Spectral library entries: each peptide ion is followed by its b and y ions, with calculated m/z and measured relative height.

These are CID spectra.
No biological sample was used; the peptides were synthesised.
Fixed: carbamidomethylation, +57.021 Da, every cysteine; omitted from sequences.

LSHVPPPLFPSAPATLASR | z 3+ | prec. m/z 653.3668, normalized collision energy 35
333.188	2	y3
358.208	7	y7 2+
364.708	2	b7 2+
393.727	3	y8 2+
421.250	5	b8 2+
437.251	6	b4
446.272	9	y4
485.769	100	y10 2+
494.784	30	b9 2+
543.311	10	b10 2+
547.320	3	y5
559.304	38	y11 2+
586.827	4	b11 2+
615.846	2	y12 2+
618.357	3	y6
622.345	67	b12 2+
631.356	6	b6
670.872	1	b13 2+
706.390	2	b14 2+
715.410	63	y7
728.409	1	b7
756.914	3	b15 2+
761.425	12	y15 2+
786.447	7	y8
813.456	4	b16 2+
841.493	22	b8
848.975	3	b17 2+
873.479	8	y9
892.491	2	b18 2+
970.532	36	y10
988.561	65	b9
1117.600	1	y11
1243.683	2	b12

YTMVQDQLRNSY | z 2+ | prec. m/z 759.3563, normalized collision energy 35
265.118	5	b2
269.113	4	y2
383.156	7	y3
396.159	10	b3
495.227	19	b4
512.246	5	y8 2+
539.257	70	y4
561.781	4	y9 2+
568.282	8	b9 2+
623.286	11	b5
625.303	20	b10 2+
627.301	16	y10 2+
652.341	31	y5
668.819	100	b11 2+
677.825	5	y11 2+
738.313	15	b6
780.400	26	y6
866.371	8	b7
895.427	46	y7
979.455	22	b8
1023.485	62	y8
1122.554	27	y9
1135.556	39	b9
1249.599	9	b10
1253.594	15	y10
1336.631	2	b11
1354.642	1	y11

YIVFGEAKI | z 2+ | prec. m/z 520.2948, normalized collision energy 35
260.197	3	y2
277.155	49	b2
331.234	13	y3
332.687	4	y6 2+
376.223	20	b3
382.221	2	y7 2+
438.763	1	y8 2+
454.747	34	b8 2+
460.277	3	y4
580.313	1	b5
664.366	37	y6
709.356	5	b6
763.435	100	y7
780.393	11	b7
876.519	1	y8
908.488	18	b8

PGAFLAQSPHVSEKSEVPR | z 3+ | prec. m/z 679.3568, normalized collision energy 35
226.119	7	b3
272.172	3	y2
294.161	1	y5 2+
358.208	2	y6 2+
371.240	5	y3
373.187	11	b4
466.246	4	y8 2+
486.271	14	b5
500.283	3	y4
503.759	7	b10 2+
515.780	4	y9 2+
553.293	4	b11 2+
557.308	10	b6
584.309	18	y10 2+
587.315	11	y5
596.809	4	b12 2+
632.836	24	y11 2+
661.330	37	b13 2+
685.367	2	b7
715.410	7	y6
725.378	4	b14 2+
740.381	25	y13 2+
768.894	6	b15 2+
772.399	5	b8
775.900	100	y14 2+
832.442	69	y15 2+
833.415	7	b16 2+
844.452	4	y7
869.452	3	b9
882.949	35	b17 2+
905.976	36	y16 2+
931.484	13	y8
941.495	20	y17 2+
970.005	31	y18 2+
1006.510	2	b10
1030.553	3	y9
1105.579	2	b11
1167.612	1	y10
1264.664	2	y11

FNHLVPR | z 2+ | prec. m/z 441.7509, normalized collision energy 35
175.119	3	y1
262.119	10	b2
272.172	22	y2
311.195	100	y5 2+
368.217	10	y6 2+
371.240	27	y3
399.178	19	b3
484.324	36	y4
512.262	13	b4
611.330	16	b5
621.383	26	y5